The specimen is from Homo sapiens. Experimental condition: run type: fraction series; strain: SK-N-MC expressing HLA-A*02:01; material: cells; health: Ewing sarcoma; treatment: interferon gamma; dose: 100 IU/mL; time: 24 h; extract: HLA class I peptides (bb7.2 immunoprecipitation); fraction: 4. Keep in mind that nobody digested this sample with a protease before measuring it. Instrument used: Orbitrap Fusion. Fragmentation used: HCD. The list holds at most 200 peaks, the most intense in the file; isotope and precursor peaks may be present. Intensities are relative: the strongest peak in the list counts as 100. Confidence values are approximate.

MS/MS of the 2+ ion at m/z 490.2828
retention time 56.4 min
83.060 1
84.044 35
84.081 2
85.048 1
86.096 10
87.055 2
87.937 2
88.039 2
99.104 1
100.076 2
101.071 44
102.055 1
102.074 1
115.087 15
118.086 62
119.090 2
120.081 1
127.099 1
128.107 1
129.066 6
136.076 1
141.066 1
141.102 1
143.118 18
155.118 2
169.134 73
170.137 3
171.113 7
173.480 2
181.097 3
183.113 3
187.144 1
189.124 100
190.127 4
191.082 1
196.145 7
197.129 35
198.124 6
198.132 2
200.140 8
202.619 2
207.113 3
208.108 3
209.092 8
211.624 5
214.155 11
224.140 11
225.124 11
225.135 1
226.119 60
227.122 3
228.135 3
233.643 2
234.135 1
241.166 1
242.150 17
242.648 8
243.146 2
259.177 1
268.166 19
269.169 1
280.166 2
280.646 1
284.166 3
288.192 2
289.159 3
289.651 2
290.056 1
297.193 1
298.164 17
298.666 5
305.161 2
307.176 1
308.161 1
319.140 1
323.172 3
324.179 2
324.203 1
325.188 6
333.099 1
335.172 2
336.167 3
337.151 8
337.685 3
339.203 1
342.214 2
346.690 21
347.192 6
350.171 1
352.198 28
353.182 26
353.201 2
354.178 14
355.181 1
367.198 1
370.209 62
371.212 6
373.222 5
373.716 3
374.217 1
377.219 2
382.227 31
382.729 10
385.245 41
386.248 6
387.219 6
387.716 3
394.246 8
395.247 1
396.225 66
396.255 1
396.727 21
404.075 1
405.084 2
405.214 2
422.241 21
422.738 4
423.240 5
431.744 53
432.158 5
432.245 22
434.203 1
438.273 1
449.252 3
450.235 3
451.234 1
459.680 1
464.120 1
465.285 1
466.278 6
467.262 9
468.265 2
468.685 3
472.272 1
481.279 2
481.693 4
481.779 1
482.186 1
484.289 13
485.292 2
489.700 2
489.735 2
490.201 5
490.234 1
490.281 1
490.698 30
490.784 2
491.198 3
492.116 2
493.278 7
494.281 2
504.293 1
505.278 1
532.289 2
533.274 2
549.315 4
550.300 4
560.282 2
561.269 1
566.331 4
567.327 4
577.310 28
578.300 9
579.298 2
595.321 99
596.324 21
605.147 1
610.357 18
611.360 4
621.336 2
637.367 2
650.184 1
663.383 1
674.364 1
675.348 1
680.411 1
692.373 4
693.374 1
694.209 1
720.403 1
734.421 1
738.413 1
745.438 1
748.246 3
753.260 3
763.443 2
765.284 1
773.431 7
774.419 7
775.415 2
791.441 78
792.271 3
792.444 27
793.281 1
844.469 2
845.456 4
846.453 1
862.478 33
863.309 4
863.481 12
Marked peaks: imm(Q-17) (84.044) | imm(Q-17) isotope (85.048) | imm(L/I) (86.096) | y1-18 (100.076) | a1 (101.071) | a1 isotope (102.074) | y1 (118.086) | y1 isotope (119.090) | int. PV-28 (169.134) | int. PV-28 isotope (170.137) | y2-18 (171.113) | y2 (189.124) | y2 isotope (190.127) | int. PV (197.129) | int. QP-28 (198.124) | int. PV isotope (198.132) | a2 (214.155) | b2-18 (224.140) | b2-17 (225.124) | int. QP (226.119) | int. QP isotope (227.122) | b2 (242.150) | int. PVA (268.166) | int. PVA isotope (269.169) | y3 (288.192) | int. PQP (323.172) | int. QPV (325.188) | int. LQP (339.203) | a3 (342.214) | b3-18 (352.198) | b3-17 (353.182) | b3-18 isotope (353.201) | int. QPQ (354.178) | int. QPQ isotope (355.181) | b3 (370.209) | b3 isotope (371.212) | y4 (385.245) | y4 isotope (386.248) | int. QPVA (396.225) | int. PQPV (422.241) | int. PQPV isotope (423.240) | b4-18 (449.252) | b4-17 (450.235) | b4-17 isotope (451.234) | b4 (467.262) | b4 isotope (468.265) | precursor-18^2+ (481.279) | precursor-18^2+ isotope (481.779) | precursor^2+ (490.281) | precursor^2+ isotope (490.784) | int. PQPVA (493.278) | int. PQPVA isotope (494.281) | a5 (567.327) | b5-18 (577.310) | b5 (595.321) | b5 isotope (596.324) | y6 (610.357) | y6 isotope (611.360) | b6-18 (674.364) | b6-17 (675.348) | b6 (692.373) | b6 isotope (693.374) | y7 (738.413) | a7 (763.443) | b7-18 (773.431) | b7-17 (774.419) | b7-17 isotope (775.415) | b7 (791.441) | b7 isotope (792.444) | b8-18 (844.469) | b8-17 (845.456) | b8-17 isotope (846.453) | b8 (862.478) | b8 isotope (863.481)
Ranked matches:
  QLQPQPVAV, secure, 99%
Modifications: none
Formula: C44H74N12O13
Precursor mass error: +1.2 ppm
Share of listed intensity explained: 69%
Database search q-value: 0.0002
Taxon: Homo sapiens